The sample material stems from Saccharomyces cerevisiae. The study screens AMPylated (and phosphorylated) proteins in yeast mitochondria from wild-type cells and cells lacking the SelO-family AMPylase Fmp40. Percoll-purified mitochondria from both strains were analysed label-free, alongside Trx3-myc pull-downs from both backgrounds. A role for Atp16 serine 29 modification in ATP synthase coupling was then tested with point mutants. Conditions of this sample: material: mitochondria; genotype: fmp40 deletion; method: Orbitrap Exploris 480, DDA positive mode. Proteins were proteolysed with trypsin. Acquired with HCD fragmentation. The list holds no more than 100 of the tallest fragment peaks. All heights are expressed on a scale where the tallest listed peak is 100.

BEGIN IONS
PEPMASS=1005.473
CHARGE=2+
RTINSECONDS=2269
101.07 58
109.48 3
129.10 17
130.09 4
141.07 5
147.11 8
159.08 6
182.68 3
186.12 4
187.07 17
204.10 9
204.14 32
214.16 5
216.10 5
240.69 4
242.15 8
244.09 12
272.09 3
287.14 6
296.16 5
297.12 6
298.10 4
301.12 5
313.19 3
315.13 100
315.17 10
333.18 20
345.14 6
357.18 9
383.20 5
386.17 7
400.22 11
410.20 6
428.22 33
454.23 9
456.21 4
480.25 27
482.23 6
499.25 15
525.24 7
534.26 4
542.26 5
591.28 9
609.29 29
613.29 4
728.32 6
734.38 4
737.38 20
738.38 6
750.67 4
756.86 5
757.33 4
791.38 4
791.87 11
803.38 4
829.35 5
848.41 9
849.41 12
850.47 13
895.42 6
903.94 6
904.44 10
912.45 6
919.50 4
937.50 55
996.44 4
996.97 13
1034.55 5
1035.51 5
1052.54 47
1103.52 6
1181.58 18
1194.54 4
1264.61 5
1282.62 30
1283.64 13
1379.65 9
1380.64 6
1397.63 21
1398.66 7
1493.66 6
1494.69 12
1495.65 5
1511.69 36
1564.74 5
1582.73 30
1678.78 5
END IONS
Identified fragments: imm. Q 101.07 | y1-H2O 129.10 | y1-NH3 130.09 | y1 147.11 | a2 159.08 | y2-H2O 186.12 | b2 187.07 | y2 204.14 | int(QL-CO) 214.16 | int(DQ-CO) 216.10 | int(QL) 242.15 | int(DQ) 244.09 | a3 287.14 | b3-H2O 297.12 | b3-NH3 298.10 | int(AND) 301.12 | b3 315.13 | y3-H2O 315.17 | y3 333.18 | int(DQL) 357.18 | a4 400.22 | b4-H2O 410.20 | b4 428.22 | y4 480.25 | b5-NH3 482.23 | b5 499.25 | int(KEFE) 534.26 | y5 609.29 | b6 613.29 | b7 728.32 | y6 737.38 | b14-NH3^2+ 757.33 | y14^2+ 791.87 | y15^2+ 848.41 | y7 850.47 | y16^2+ 912.45 | y8-H2O 919.50 | y8 937.50 | p-NH3^2+ 996.97 | y9-NH3 1035.51 | y9 1052.54 | y10 1181.58 | y11-H2O 1264.61 | y11 1282.62 | y12-H2O 1379.65 | y12-NH3 1380.64 | y12 1397.63 | y13-H2O 1493.66 | y13-NH3 1494.69 | y13 1511.69 | y14 1582.73 | y15-NH3 1678.78
Best hit: ADQLANDTEN(+0.98)SIKEFEGK - 50%; else ADQLANDTEN(+0.98)SLKEFEGK - 50%
I/L variants: identical fragment masses.
Observed mass: 2008.931 Da